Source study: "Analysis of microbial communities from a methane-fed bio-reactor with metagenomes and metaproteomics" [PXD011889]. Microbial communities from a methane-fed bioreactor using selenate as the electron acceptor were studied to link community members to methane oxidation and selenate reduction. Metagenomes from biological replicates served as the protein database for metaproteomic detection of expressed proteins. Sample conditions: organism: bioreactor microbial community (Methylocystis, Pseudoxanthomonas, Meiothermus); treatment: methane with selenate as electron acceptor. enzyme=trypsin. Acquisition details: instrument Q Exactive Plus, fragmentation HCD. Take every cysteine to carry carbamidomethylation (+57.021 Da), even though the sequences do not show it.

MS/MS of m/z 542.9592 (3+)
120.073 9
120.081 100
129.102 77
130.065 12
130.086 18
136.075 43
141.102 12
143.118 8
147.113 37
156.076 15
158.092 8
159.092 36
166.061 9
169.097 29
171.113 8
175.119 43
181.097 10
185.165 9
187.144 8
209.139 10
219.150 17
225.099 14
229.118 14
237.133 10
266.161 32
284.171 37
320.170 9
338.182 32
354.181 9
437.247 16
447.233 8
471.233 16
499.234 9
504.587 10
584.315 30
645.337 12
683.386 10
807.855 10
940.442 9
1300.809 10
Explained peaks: [(147.113, "y(1) +K"), (284.171, "y(2) +H"), (447.233, "y(3) +Y"), (645.337, "y(5) +PT"), (338.182, "b(3) +ISH"), (437.247, "b(4) +V"), (584.315, "b(5) +F"), (683.386, "b(6) +V"), (129.102, "y(1)-18"), (130.086, "y(1)-17"), (266.161, "y(2)-18"), (320.170, "b(3)-18"), (141.102, "internal-AP-28"), (169.097, "internal-AP"), (209.139, "internal-HV-28"), (225.099, "internal-SH"), (229.118, "internal-ID"), (237.133, "internal-HV"), (471.233, "internal-SHVF"), (120.081, "imm F"), (136.075, "imm Y")]
Top hit: ISHVFVIDAPTYHK (confidence 99%)
Modifications: none
Formula: C77H115N19O20
Precursor error: -0.5 ppm
Intensity explained: 70%
Cleavages seen: 8 of 13
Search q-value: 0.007
Measured neutral mass: 1625.856 Da